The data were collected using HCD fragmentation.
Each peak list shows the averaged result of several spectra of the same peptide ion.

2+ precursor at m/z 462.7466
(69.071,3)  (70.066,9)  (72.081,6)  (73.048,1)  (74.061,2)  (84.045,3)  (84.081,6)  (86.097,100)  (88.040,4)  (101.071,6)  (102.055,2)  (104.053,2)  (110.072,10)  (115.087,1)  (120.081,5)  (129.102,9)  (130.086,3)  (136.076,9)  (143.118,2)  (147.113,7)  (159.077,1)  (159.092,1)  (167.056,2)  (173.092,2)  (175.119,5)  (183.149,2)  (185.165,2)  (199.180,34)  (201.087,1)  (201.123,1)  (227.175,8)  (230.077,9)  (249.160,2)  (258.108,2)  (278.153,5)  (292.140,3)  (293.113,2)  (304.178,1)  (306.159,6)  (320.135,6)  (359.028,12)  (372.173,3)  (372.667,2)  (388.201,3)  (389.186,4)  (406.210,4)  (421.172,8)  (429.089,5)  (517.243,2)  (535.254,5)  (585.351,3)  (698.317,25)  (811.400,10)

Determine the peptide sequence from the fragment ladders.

The neutral mass is 923.479 Da for the 2+ precursor at m/z 462.7466.

The y series is read from the C-terminus and starts from water plus a proton (19.018):
y1 147.113: +128.095 = K
y2 278.153: +131.040 = M
y3 406.210: +128.057 = Q
y4 535.254: +129.044 = E
y5 698.317: +163.063 = Y
y6 811.400: +113.083 = L/I
Going from the last y ion to the whole peptide (MH+): 113.09 = L/I

This spectrum was matched to ILYEQMK, which has a computed mass of 923.479 Da. Telling L from I takes more than these masses.

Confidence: confident, 99%
Peak annotations: 147.113 (y1) | 278.153 (y2) | 406.210 (y3) | 535.254 (y4) | 698.317 (y5) | 811.400 (y6) | 227.175 (b2) | 129.102 (y1-18) | 130.086 (y1-17) | 388.201 (y3-18) | 389.186 (y3-17) | 517.243 (y4-18) | 199.180 (a2) | 258.108 (int(EQ)) | 293.113 (int(YE)) | 421.172 (int(YEQ)) | 84.045 (immonium E-18) | 84.081 (immonium K-17) | 86.097 (immonium L/I) | 101.071 (immonium Q) | 102.055 (immonium E) | 104.053 (immonium M) | 136.076 (immonium Y)